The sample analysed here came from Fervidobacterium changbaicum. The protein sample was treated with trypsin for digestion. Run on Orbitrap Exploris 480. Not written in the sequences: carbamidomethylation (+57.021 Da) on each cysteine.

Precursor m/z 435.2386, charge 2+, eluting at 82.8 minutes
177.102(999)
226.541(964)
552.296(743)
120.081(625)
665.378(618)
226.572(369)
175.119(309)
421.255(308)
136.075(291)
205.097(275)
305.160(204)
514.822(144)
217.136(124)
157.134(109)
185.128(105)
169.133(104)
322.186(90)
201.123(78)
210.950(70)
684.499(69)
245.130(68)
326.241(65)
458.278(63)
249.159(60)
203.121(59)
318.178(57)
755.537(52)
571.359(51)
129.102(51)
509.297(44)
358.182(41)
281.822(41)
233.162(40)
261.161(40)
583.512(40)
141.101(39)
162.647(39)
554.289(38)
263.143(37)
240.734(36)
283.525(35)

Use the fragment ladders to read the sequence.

Precursor m/z 435.2386 at 2+ works out to 868.463 Da neutral mass.

Series: y; read from: C-terminus; start: water plus a proton (19.018):
y1 175.119: +156.101 = R
y2 322.186: +147.067 = F
y3 421.255: +99.069 = V
y4 552.296: +131.041 = M
y5 665.378: +113.082 = L/I
What remains between the final y ion and the whole peptide (MH+)? 204.09 = a gap that could be F + G

The b-ion series, read from the N-terminus, with a start of 1.007 (one proton):
b2 205.097: +204.090 = a gap that could be F + G
b3 318.178: +113.081 = L/I

Putting the steps together: {204.090}LMVFR. This is not a full sequence. Each L may be isoleucine.

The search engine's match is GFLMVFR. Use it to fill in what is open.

204.090: GF, 204.090 by calculation
Whole peptide: calculated 868.463 Da, measured 868.463.

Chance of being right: 98%
What each peak is: 120.08 imm(F), 175.12 y1, 177.10 a2, 205.10 b2, 217.14 int. LM-CO, 233.16 int. FL-CO, 245.13 int. LM, 261.16 int. FL, 305.16 y2-NH3, 318.18 b3, 322.19 y2, 421.26 y3, 552.30 y4, 665.38 y5